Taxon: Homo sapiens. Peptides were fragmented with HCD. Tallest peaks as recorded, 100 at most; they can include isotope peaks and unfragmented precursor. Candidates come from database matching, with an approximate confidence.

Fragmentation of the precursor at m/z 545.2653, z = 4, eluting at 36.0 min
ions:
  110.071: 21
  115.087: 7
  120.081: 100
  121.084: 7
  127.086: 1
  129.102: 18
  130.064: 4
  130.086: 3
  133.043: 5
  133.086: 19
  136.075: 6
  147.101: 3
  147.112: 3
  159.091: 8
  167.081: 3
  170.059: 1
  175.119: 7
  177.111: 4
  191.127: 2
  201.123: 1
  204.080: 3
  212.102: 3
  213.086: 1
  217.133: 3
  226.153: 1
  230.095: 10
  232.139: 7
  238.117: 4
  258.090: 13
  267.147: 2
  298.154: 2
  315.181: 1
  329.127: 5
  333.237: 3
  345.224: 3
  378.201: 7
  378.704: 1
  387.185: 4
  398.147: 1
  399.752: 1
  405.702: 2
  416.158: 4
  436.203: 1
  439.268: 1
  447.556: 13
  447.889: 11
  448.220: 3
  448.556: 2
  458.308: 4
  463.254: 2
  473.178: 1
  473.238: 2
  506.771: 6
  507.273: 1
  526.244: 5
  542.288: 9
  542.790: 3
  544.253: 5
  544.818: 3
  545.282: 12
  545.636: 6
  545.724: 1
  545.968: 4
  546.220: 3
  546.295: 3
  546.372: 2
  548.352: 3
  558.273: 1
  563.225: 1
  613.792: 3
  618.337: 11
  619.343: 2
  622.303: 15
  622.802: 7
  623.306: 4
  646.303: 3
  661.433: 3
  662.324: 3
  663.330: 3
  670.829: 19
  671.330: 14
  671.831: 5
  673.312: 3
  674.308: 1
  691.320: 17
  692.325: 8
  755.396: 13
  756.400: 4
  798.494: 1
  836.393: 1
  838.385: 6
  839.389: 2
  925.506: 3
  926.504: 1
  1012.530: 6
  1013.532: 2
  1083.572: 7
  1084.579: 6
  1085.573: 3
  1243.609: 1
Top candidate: KC[Carbamidomethyl]GPTFFPC[Carbamidomethyl]ASGIHC[Carbamidomethyl]IIGR (prob. 99%)
Mods: carbamidomethylation on C2, carbamidomethylation on C9 and carbamidomethylation on C15
Theoretical neutral mass: 2177.0333 Da
Precursor mass error: -0.5 ppm
Share of listed intensity explained: 71%
Bonds covered: 12 of 18
From protein: Low-density lipoprotein receptor class A domain-containing protein 3 (LDLRAD3, Q86YD5)
Protein positions: 70-88
What each peak is: F immonium = 120.081; H immonium = 110.071; y12 2+ = 670.829; b6 = 691.320; y11 2+ = 622.303; y12 2+ isotope = 671.330; y6 = 755.396; int. PC[Carbamidomethyl] = 258.090; y12 3+ = 447.556; y12 3+ isotope = 447.889; y5 = 618.337; int. PC[Carbamidomethyl]-CO = 230.095; y10 2+ = 542.288; b6 isotope = 692.325; F immonium isotope = 121.084; y10 = 1083.572; y2 = 232.139; y11 2+ isotope = 622.802; y1 = 175.119; y6 2+ = 378.201; y9 = 1012.530; y9 2+ = 506.771; b7 = 838.385; y10 isotope = 1084.579; C(cam) immonium = 133.043; y12 2+ 2nd isotope = 671.831; b5-H2O = 526.244; b3-NH3 = 329.127; y4 = 458.308; y6 isotope = 756.400; y11 2+ 2nd isotope = 623.306; int. C[Carbamidomethyl]GPT = 416.158; a6 = 663.330; y12 3+ 2nd isotope = 448.220; y10 2+ isotope = 542.790; y3 = 345.224; y11-NH3 2+ = 613.792; y8 = 925.506; b6-H2O = 673.312; y12-NH3 2+ = 662.324; y10 2nd isotope = 1085.573; y8 2+ = 463.254; y9 isotope = 1013.532; b7 isotope = 839.389; y12 3+ 3rd isotope = 448.556; y5 isotope = 619.343; y9 2+ isotope = 507.273; int. PC[Carbamidomethyl]ASG = 473.178; y6 2+ isotope = 378.704; y11 = 1243.609; y8 isotope = 926.504